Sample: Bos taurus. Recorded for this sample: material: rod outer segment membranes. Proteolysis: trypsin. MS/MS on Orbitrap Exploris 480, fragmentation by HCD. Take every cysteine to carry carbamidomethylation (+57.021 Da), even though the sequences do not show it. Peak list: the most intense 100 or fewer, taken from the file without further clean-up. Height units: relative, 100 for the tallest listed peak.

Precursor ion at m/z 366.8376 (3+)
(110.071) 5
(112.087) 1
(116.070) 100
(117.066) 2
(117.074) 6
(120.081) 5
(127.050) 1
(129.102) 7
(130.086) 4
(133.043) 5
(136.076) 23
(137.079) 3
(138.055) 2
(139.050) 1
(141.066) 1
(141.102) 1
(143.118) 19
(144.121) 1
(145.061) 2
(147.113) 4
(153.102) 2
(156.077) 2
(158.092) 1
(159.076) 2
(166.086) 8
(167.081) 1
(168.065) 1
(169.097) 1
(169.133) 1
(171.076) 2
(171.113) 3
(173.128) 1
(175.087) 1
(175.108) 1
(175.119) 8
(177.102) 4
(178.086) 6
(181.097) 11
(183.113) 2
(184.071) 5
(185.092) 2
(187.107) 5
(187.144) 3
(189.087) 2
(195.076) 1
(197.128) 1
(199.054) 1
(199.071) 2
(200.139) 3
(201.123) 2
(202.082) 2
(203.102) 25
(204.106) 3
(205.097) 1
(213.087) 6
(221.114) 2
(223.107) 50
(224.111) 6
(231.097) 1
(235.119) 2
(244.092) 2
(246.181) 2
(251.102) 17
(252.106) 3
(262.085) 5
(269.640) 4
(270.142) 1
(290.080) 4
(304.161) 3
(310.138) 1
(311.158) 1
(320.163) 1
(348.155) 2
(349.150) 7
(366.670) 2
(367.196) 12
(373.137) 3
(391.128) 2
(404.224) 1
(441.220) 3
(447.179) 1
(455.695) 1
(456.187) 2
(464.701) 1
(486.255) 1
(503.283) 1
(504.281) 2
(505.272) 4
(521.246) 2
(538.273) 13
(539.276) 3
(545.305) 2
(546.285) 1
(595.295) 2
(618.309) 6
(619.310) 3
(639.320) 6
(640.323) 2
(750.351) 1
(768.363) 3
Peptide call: AVCETPHER, 99%
Molecular formula: C44H71N15O16S; Precursor error: -1.3 ppm; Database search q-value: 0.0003; Observed mass: 1097.491 Da; Peptide ends: one end was not made by the enzyme
Peak annotations:
m/z 175.119: y1
m/z 304.161: y2
m/z 441.220: y3
m/z 221.114: y3 2+
m/z 538.273: y4
m/z 269.640: y4 2+
m/z 639.320: y5
m/z 320.163: y5 2+
m/z 768.363: y6
m/z 464.701: y7 2+
m/z 310.138: y7 3+
m/z 171.113: b2
m/z 158.092: y1-NH3
m/z 521.246: y4-NH3
m/z 311.158: y5-H2O 2+
m/z 750.351: y6-H2O
m/z 455.695: y7-H2O 2+
m/z 456.187: y7-NH3 2+
m/z 153.102: b2-H2O
m/z 143.118: a2
m/z 110.071: imm(H)
m/z 112.087: imm(R-NH3)
m/z 133.043: imm(C(cam))
m/z 144.121: a2 13C
m/z 270.142: y4 2+ 13C
m/z 539.276: y4 13C
m/z 640.323: y5 13C